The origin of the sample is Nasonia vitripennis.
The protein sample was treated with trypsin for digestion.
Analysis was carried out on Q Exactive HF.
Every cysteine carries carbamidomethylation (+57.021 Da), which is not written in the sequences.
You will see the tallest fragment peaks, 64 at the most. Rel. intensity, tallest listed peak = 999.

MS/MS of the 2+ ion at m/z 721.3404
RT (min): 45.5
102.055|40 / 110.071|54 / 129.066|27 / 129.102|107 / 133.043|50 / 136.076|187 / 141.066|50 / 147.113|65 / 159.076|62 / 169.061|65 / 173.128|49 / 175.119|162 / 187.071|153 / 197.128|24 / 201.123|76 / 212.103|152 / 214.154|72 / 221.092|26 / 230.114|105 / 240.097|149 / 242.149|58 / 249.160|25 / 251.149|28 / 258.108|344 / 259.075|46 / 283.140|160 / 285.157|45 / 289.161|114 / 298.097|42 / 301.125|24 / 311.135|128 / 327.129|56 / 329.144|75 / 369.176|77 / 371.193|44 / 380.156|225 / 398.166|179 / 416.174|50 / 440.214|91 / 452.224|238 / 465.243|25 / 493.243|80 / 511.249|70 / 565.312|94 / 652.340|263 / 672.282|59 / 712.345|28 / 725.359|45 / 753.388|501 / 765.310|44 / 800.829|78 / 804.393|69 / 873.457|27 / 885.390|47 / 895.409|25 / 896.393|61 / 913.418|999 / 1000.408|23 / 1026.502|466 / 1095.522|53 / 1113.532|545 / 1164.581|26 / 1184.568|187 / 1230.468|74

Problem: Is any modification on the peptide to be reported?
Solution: No.

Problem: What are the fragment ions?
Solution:
* 175.119 = y1+ +R
* 289.161 = y2+ +N
* 452.224 = y3+ +Y
* 565.312 = y4+ +I
* 652.340 = y5+ +S
* 753.388 = y6+ +T
* 913.418 = y7+ +C
* 1026.502 = y8+ +L
* 1113.532 = y9+ +S
* 1184.568 = y10+ +A
* 187.071 = b2+ +EG
* 258.108 = b3+ +A
* 329.144 = b4+ +A
* 416.174 = b5+ +S
* 895.409 = y7-H2O+
* 896.393 = y7-NH3+
* 1095.522 = y9-H2O+
* 169.061 = b2-H2O+
* 240.097 = b3-H2O+
* 311.135 = b4-H2O+
* 398.166 = b5-H2O+
* 511.249 = b6-H2O+
* 102.055 = a1+
* 159.076 = a2+
* 230.114 = a3+
* 129.066 = int(GA)
* 173.128 = int(SL-CO)
* 201.123 = int(SL)
* 133.043 = imm(C(cam))
* 136.076 = imm(Y)

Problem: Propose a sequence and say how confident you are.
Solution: EGAASLCTSIYNR
Match confidence: 99%
Likely interfering peptide: YGTQLAADIDDDCSGDYKR/3 at m/z 721.65, with b2+ 221.092, y6+ 725.359, y7+ 885.390, y8+ 1000.408, y10+ 1230.468